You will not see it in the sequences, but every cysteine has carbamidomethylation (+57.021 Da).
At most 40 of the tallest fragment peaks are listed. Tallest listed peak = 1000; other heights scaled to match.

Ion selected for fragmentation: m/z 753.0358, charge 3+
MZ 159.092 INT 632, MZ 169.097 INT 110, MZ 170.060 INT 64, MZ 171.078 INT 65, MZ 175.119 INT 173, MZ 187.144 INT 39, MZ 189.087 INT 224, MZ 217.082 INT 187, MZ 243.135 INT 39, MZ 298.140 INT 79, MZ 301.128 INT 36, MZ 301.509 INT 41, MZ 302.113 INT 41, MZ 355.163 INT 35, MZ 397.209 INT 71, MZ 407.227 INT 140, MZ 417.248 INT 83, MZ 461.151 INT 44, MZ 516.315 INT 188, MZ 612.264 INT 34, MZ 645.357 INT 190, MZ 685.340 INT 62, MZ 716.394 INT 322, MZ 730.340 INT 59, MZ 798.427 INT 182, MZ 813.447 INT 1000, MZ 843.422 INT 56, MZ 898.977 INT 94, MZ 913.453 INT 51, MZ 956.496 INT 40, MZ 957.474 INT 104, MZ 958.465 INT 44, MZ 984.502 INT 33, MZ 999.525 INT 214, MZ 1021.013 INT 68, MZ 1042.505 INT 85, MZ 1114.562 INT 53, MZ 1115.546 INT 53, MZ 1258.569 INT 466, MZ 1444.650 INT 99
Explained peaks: 175.119: y1 +R, 417.248: y3 +LE, 516.315: y4 +V, 645.357: y5 +E, 716.394: y6 +A, 813.447: y7 +P, 407.227: y7++, 999.525: y8 +W, 1114.562: y9 +D, 898.977: y14++, 956.496: y15++ +D, 1021.013: y16++ +E, 217.082: b2 +SE, 461.151: b4 +ED, 730.340: b6 +IR, 843.422: b7 +I, 1258.569: b10 +NWD, 1444.650: b11 +W, 189.087: a2, 169.097: internal PA, 243.135: internal LE, 298.140: internal PAE, 301.128: internal NW, 302.113: internal WD, 397.209: internal PAEV, 159.092: imm(W)
Candidate peptides:
- SEEDIRINWDWPAEVLER (near certain)
PTMs: none | Matched intensity: 84% | Bond coverage: 13 of 17 | Neutral mass: 2256.086 Da | Order taken from the database: S1-E2, I5-R6, N8-W9, L16-E17

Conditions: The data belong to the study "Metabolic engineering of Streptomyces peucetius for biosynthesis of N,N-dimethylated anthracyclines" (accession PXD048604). The sample was obtained from Streptomyces peucetius subsp. caesius. Digestion was done with trypsin. Instrument = Q Exactive HF; fragmentation = HCD.